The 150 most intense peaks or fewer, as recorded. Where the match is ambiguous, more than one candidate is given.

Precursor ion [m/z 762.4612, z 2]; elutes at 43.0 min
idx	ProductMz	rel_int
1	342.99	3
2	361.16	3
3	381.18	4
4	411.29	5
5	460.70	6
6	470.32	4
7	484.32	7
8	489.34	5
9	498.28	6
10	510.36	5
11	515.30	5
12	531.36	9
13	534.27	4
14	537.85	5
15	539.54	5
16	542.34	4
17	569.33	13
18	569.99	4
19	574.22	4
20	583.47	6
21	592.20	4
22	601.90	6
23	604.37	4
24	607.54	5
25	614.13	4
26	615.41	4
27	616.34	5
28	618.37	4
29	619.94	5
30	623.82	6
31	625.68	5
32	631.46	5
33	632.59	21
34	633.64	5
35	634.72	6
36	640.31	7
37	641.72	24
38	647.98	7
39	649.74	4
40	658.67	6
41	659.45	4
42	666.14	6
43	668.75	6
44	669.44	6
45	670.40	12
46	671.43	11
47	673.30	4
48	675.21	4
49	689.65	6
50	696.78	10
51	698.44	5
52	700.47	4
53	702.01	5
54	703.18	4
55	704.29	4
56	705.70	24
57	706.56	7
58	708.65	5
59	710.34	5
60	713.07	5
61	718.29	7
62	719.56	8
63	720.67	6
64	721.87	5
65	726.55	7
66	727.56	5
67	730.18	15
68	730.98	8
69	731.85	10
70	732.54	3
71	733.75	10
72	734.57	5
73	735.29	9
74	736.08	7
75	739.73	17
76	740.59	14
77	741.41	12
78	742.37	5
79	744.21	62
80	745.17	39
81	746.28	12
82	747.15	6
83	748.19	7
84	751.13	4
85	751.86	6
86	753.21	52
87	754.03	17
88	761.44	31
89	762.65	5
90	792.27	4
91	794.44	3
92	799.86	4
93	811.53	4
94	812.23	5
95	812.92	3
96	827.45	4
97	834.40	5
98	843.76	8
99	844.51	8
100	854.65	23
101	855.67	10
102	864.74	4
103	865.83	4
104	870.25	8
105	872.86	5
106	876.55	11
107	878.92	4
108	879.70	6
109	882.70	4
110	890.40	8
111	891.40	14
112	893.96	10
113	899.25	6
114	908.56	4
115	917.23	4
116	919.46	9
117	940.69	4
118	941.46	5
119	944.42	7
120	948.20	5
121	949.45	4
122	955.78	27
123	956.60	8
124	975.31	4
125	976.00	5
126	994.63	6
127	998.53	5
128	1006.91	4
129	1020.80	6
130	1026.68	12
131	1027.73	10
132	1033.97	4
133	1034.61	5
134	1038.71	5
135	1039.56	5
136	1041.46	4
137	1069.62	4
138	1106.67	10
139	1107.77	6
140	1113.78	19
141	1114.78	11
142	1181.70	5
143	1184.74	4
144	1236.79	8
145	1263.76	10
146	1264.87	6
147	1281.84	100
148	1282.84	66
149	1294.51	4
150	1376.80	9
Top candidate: GGKPASATPLLLGITK
Est. probability: 99%
PTMs: none
Precursor mass error: -0.3 ppm
Bonds covered: 9 of 15
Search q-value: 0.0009
Precursor neutral mass: 1522.908 Da
Order taken from the database: P9-L11, G13-K16
Peaks accounted for: b5 = 411.29 | a6 = 470.32 | b6 = 498.28 | y5 = 531.36 | b7 = 569.33 | y13-H2O^2+ = 632.59 | y13^2+ = 641.72 | b8 = 670.40 | y14^2+ = 705.70 | precursor-H2O^2+ = 753.21 | y8 = 854.65 | y8 isotope = 855.67 | y9 = 955.78 | y9 isotope = 956.60 | y10 = 1026.68 | y10 isotope = 1027.73 | b12 = 1106.67 | b12 isotope = 1107.77 | y11 = 1113.78 | y11 isotope = 1114.78 | y12 = 1184.74 | y13-H2O = 1263.76 | y13 = 1281.84 | y13 isotope = 1282.84

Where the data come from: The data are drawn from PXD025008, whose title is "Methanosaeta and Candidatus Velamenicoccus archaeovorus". Experimental condition: run type: fraction series; organism: Methanosaeta and Candidatus Velamenicoccus archaeovorus (enrichment culture); material: cells; medium: methanogenic medium with limonene as carbon source; fraction: gel slice 02. Protein cleavage by trypsin. Data were collected with CID fragmentation on LTQ Orbitrap Velos. MS2 resolution: low (0.5 m/z tolerance).